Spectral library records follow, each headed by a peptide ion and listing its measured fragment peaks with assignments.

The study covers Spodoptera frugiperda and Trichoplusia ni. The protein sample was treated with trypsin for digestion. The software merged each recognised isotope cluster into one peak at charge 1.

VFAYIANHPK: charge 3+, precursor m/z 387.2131
120.08	895	immonium F
129.07	44	?
129.10	45	y1-H2O
136.08	710	immonium Y
142.12	122	?
147.11	48	y1
152.11	58	?
167.08	63	?
171.08	103	?
173.13	137	?
175.07	54	?
175.12	152	?
187.14	156	?
189.09	71	?
191.12	216	y3(2+)
201.12	58	?
203.07	65	?
207.11	450	?
215.14	52	?
217.08	196	?
219.11	144	?
219.15	390	a2
224.11	46	?
226.15	49	y2-H2O
232.14	169	?
235.11	137	?
244.17	299	y2
247.14	140	b2
249.16	191	?
252.11	106	?
286.10	136	?
298.14	120	?
304.11	122	?
304.16	38	?
305.14	69	?
316.15	117	?
318.18	89	b3
323.15	302	int. ANH
352.17	102	?
369.20	350	?
381.23	122	y3
382.18	45	int. FAY
399.19	41	?
408.24	168	?
416.20	47	?
436.23	160	int. IANH
483.21	46	?
495.27	128	y4
500.24	650	?
514.26	46	?
531.29	102	?
549.28	90	y5-NH3
566.31	765	y5
571.31	68	?
599.29	77	?
614.26	59	?
631.28	999	?
662.36	65	y6-NH3
679.39	554	y6
744.37	236	?
831.40	372	?
842.45	226	y7
913.49	83	y8
946.42	129	?
P(correct): 99%

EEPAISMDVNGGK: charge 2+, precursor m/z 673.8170
130.06	32	?
136.07	14	?
141.10	177	int. PA-CO
147.11	22	y1
159.09	38	?
169.08	22	?
169.10	387	int. PA
175.12	34	?
193.17	20	?
195.08	23	?
201.13	21	int. IS
204.13	21	y2
213.09	24	?
231.10	190	a2
241.08	76	b2-H2O
254.19	80	?
259.09	122	b2
261.16	42	y3
282.18	121	int. PAI
302.11	27	?
338.13	157	b3-H2O
351.20	30	?
358.17	36	y4-NH3
375.20	160	y4
409.17	81	b4-H2O
474.27	99	y5
544.77	327	y11(2+)
545.28	133	?
589.30	103	y6
615.28	40	int. PAISMD
620.97	23	?
720.34	123	y7
730.42	117	?
807.37	999	y8
859.46	30	?
860.48	26	?
920.45	619	y9
983.86	25	?
988.50	26	?
991.49	396	y10
1045.53	89	?
1088.54	381	y11
1160.53	62	?
1248.45	23	?
P(correct): 99%